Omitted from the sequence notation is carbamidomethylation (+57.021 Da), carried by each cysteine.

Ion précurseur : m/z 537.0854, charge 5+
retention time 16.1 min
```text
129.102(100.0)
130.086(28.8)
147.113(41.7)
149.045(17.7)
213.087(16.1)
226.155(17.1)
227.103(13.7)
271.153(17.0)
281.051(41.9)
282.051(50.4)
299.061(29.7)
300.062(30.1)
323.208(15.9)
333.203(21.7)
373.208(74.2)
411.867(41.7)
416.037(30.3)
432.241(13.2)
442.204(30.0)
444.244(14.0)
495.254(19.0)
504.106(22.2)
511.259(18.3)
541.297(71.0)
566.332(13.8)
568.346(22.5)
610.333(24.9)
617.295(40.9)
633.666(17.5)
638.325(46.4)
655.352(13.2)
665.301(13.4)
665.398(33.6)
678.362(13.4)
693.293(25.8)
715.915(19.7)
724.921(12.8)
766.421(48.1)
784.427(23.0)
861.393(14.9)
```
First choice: ESSRPVKPPKKDVPDSQQHPAPEK, probability 90%
Elemental formula: C116H189N35O38
Explained intensity: 70%
Bond coverage: 8 of 23
Protein: Bromodomain-containing protein 4 (BRD4, O60885)
Observed mass: 2680.391 Da
Order taken from the database: E1-K7, P8-V13, P14-D15, S16-Q18, P22-E23
Peak labels: 147.11 [y1], 373.21 [y3], 444.24 [y4], 541.30 [y5], 271.15 [y5²⁺], 678.36 [y6], 511.26 [y9²⁺], 617.30 [y11²⁺], 411.87 [y11³⁺], 784.43 [b7], 724.92 [b13²⁺], 129.10 [y1-H2O], 130.09 [y1-NH3], 442.20 [b4-H2O], 638.33 [b6-H2O], 766.42 [b7-H2O], 432.24 [b8-H2O²⁺], 715.92 [b13-H2O²⁺], 213.09 [PD internal], 226.16 [KP internal], 227.10 [PE internal], 323.21 [KPP internal], 566.33 [PPKKD internal], 568.35 [PKKDV internal], 665.40 [PPKKDV internal], 693.29 [PDSQQH internal]

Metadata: Material from Homo sapiens was analysed. Experimental condition: clinical group: histologically normal; time: fetal; material: heart; extract: basic reversed-phase peptide fractionation; method: basic reversed-phase fractionation, LTQ Orbitrap Elite; fraction: 01. Cleavage enzyme: trypsin. Fragmentation: HCD.